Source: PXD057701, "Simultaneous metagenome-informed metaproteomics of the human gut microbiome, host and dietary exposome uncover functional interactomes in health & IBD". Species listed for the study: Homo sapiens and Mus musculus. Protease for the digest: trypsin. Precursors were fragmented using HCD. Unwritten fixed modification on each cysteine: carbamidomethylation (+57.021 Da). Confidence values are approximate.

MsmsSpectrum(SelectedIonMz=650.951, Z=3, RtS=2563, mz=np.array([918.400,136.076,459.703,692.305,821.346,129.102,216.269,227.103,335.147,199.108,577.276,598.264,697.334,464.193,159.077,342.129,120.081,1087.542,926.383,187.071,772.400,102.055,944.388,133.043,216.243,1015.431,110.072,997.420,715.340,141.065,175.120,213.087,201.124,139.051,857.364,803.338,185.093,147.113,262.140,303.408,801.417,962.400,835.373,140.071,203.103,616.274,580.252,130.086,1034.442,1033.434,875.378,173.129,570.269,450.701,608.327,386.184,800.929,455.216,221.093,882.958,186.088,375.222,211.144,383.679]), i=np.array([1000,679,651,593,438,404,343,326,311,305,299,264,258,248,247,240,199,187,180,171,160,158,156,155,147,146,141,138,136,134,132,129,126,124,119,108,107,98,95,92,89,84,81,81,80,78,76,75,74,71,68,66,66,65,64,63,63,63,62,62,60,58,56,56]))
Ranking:
- ETFTHVCSAPEDIECR (near certain)
PTMs: only the fixed ones
Chemical formula: C80H123N23O30S2
Explained intensity: 65%
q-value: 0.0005
From protein: Mucin-2 (Muc2, Q80Z19)
Location: 1318-1333
Taxon: Mus musculus
Observed mass: 1949.831 Da
Order taken from the database: E1-H5
Assigned peaks: y7 918.400 | y7(2+) 459.703 | y5 692.305 | y6 821.346 | PE internal 227.103 | y2 335.147 | PE-CO internal 199.108 | y4 577.276 | b5-H2O 598.264 | b6-H2O 697.334 | y3 464.193 | SA internal 159.077 | PED internal 342.129 | imm F 120.081 | a1 102.055 | b8-H2O 944.388 | imm C(cam) 133.043 | b9-H2O 1015.431 | imm H 110.072 | b6 715.340 | SA-H2O internal 141.065 | y1 175.120 | b2-H2O 213.087 | b7-H2O 857.364 | y6-H2O 803.338 | b8 962.400 | a2 203.103 | b5 616.274 | b9 isotope 1034.442 | b9 1033.434 | b7 875.378 | y7-H2O(2+) 450.701 | FTH internal 386.184 | PEDI internal 455.216